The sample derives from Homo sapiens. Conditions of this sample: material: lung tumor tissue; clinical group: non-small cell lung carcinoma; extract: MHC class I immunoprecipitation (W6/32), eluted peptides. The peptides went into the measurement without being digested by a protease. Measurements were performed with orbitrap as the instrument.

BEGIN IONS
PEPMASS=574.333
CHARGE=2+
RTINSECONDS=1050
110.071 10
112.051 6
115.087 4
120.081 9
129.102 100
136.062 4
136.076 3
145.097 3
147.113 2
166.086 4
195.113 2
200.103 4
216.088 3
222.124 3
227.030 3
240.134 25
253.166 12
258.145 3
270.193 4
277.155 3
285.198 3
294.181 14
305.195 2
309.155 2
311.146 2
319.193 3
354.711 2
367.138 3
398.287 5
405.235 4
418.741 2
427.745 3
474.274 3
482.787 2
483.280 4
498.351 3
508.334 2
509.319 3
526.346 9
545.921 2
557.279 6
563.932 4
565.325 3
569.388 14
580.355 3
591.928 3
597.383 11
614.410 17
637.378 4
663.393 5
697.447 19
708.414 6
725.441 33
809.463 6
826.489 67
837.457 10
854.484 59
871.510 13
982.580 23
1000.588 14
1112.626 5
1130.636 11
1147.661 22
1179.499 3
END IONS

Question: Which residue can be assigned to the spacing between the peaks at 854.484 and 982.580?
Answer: Subtraction gives 128.096, which matches the residue mass of lysine (K) (128.095).

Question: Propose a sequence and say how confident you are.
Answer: IRKQAQEKF
Estimated probability: 99%

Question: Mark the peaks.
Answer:
a7 826.489
b7 854.484
b6 725.441
b8 982.580
precursor 1147.661
a6 697.447
a5 569.388
y2 294.181
b2-NH3 253.166
b5 597.383
b7-NH3 837.457
b4 526.346
immonium F 120.081
b6-NH3 708.414
b3 398.287
b2 270.193
y1 166.086
b8-NH3(2+) 483.280
y2-NH3 277.155
b4-NH3 509.319
b7(2+) 427.745
b5-NH3 580.355
precursor-H2O(2+) 565.325
a4 498.351
b6-NH3(2+) 354.711
b8-H2O(2+) 482.787
b4-H2O 508.334
b7-H2O(2+) 418.741

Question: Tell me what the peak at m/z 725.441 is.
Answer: The signal at m/z 725.441 corresponds to b6, namely the first 6 residues (IRKQAQ), charge 1+.

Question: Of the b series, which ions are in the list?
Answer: b2, b3, b4, b5, b6, b7 and b8.

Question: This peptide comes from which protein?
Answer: Dynactin subunit 1 (DCTN1, Q14203), residues 622 to 630.